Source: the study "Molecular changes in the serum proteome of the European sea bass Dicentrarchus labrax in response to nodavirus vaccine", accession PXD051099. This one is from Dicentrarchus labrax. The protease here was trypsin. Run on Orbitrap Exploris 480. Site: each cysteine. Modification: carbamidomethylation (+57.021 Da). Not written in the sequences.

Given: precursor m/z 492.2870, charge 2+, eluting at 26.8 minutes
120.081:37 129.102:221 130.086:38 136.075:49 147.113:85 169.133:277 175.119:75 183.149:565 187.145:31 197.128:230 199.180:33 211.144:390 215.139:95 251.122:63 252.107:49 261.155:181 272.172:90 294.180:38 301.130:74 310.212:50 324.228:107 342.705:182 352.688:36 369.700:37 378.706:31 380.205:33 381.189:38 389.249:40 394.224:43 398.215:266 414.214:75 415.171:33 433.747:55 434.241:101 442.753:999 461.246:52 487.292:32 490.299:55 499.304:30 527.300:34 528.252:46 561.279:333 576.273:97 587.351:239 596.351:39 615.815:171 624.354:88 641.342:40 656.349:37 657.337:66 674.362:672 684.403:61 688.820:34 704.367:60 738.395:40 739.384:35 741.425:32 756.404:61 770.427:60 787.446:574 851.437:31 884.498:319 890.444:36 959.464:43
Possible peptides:
1. VPLLYHNK	99%
Modifications: none
Error: -0.6 ppm
Explained intensity: 74%
Protein's organism: Dicentrarchus labrax
Precursor neutral mass: 982.559 Da
Peak labels: y7++ = 442.753, y5+ = 674.362, y6+ = 787.446, internal-PL-CO = 183.149, internal-PL = 211.144, y4+ = 561.279, y7+ = 884.498, a2+ = 169.133, y3+ = 398.215, b2+ = 197.128, y1-H2O+ = 129.102, y2+ = 261.155, internal-PLL = 324.228, y7-NH3++ = 434.241, internal-PLLYH = 624.354, y1+ = 147.113, internal-LYH = 414.214, internal-YH = 301.130, y5-NH3+ = 657.337, b3+ = 310.212, internal-HN = 252.107, imm. Y = 136.075, y6++ = 394.224, internal-PLLYHN = 738.395, y3-NH3+ = 381.189, y1-NH3+ = 130.086, internal-LLYH = 527.300, y3-H2O+ = 380.205, internal-YHN = 415.171, internal-PLLY = 487.292